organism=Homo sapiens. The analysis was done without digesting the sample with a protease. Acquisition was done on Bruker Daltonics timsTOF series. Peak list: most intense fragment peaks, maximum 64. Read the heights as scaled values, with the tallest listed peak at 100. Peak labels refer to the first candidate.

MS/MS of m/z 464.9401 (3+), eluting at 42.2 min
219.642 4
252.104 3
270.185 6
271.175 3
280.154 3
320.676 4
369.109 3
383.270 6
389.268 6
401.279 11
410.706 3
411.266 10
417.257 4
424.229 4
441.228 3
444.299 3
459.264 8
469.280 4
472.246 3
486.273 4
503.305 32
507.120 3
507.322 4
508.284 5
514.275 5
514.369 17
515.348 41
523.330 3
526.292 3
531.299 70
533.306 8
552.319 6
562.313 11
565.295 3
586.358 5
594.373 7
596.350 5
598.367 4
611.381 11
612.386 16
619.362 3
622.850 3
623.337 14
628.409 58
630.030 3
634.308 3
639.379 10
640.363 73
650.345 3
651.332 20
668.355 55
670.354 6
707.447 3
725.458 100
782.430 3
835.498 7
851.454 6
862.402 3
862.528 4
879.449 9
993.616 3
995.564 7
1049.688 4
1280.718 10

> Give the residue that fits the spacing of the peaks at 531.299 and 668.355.
The difference is 137.056, which corresponds to histidine (H), residue mass 137.059.

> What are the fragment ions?
252.104 int. NH, 270.185 b2, 271.175 y2-NH3, 383.270 y3-H2O, 389.268 a3, 401.279 y3, 417.257 b3, 459.264 prec-NH3(3+), 503.305 a4, 514.275 b4-NH3, 514.369 y4, 531.299 b4, 562.313 y9(2+), 594.373 int. PNILR, 611.381 y5-NH3, 622.850 b10-NH3(2+), 628.409 y5, 640.363 a5, 650.345 b5-H2O, 651.332 b5-NH3, 668.355 b5, 725.458 y6, 851.454 a7, 862.528 y7, 879.449 b7

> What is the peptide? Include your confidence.
RLFNHPNILRL (confidence 0.99)

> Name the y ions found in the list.
y3, y4, y5, y6, y7 and y9.

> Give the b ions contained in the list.
b2, b3, b4, b5 and b7.

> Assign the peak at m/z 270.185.
m/z 270.185 is due to b2, that is, the first 2 residues (RL), charge 1+.

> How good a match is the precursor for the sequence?
The calculated value is m/z 464.9456, and the resulting error is -11.8 ppm.